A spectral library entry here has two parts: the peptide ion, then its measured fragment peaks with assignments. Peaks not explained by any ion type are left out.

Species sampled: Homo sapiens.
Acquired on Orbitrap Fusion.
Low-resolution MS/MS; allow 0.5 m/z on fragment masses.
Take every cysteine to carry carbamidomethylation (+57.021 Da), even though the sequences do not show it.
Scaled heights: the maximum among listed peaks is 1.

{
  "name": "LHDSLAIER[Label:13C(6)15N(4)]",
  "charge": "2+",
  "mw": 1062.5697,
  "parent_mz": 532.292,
  "mass_to_charge": [110.11, 185.12, 223.20, 251.13, 296.11, 314.13, 348.21, 366.22, 427.29, 453.29, 475.89, 498.32, 499.38, 611.40, 698.42, 699.38, 813.45, 814.38, 950.50],
  "I": [0.53, 0.39, 0.24, 0.51, 0.07, 0.08, 0.08, 0.11, 0.07, 0.07, 0.89, 0.16, 0.07, 0.10, 0.42, 0.17, 1.00, 0.45, 0.06],
  "label": ["imm H", "y1", "a2", "b2", "y2-H2O", "y2", "b3-H2O", "b3", "y3", "b4", "y8²⁺", "y4", "y4 M+1", "y5", "y6", "y6 M+1", "y7", "y7 M+1", "y8"]
}
Match confidence: confident, 99%

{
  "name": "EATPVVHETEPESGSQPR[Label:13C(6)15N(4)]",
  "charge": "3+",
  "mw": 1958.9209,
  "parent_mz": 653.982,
  "mass_to_charge": [173.15, 183.13, 201.10, 282.22, 434.36, 497.26, 554.35, 597.42, 641.36, 642.36, 682.53, 752.35, 770.39, 771.42, 867.43, 868.40, 996.42, 1075.55, 1076.52, 1097.48, 1098.44, 1226.50, 1227.52, 1363.63],
  "I": [0.33, 0.18, 0.33, 0.18, 0.61, 0.26, 0.29, 0.13, 1.00, 0.20, 0.22, 0.15, 0.40, 0.14, 0.80, 0.36, 0.14, 0.20, 0.17, 0.27, 0.17, 0.26, 0.15, 0.14],
  "label": ["a2", "b2-H2O", "b2", "y2", "y8²⁺", "y4", "y5", "b6", "y6", "y6 M+1", "y12²⁺", "y7-H2O", "y7", "y7 M+1", "y8", "y8 M+1", "y9", "b10-H2O", "b10-H2O M+1", "y10", "y10 M+1", "y11", "y11 M+1", "y12"]
}
Match confidence: confident, 99%

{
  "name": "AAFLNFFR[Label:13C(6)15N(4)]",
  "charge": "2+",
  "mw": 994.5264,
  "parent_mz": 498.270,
  "mass_to_charge": [115.14, 120.12, 143.10, 167.10, 185.09, 290.13, 314.21, 332.19, 375.18, 461.27, 479.29, 480.31, 575.31, 576.28, 577.29, 593.40, 594.35, 689.40, 706.42, 707.42, 853.45, 854.43, 924.52, 925.50],
  "I": [0.22, 1.00, 0.13, 0.03, 0.15, 0.09, 0.08, 0.07, 0.06, 0.04, 0.14, 0.02, 0.04, 0.08, 0.01, 0.66, 0.14, 0.03, 0.50, 0.15, 0.33, 0.15, 0.05, 0.02],
  "label": ["a2", "imm F", "b2", "y1-H2O", "y1", "b3", "y2-H2O", "y2", "a4", "y3-H2O", "y3", "y3 M+1", "y4-H2O", "y4-NH3", "y4-NH3 M+1", "y4", "y4 M+1", "y5-NH3", "y5", "y5 M+1", "y6", "y6 M+1", "y7", "y7 M+1"]
}
Match confidence: confident, 99%

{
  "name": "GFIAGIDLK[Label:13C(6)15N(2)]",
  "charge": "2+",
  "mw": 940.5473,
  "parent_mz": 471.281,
  "mass_to_charge": [120.21, 155.10, 177.14, 205.09, 268.17, 318.15, 383.25, 553.29, 554.25, 624.37, 625.37, 737.45, 738.46],
  "I": [0.93, 0.31, 1.00, 0.34, 0.55, 0.13, 0.24, 0.36, 0.10, 0.73, 0.25, 0.24, 0.09],
  "label": ["imm F", "y1", "a2", "b2", "y2", "b3", "y3", "y5", "y5 M+1", "y6", "y6 M+1", "y7", "y7 M+1"]
}
Match confidence: confident, 99%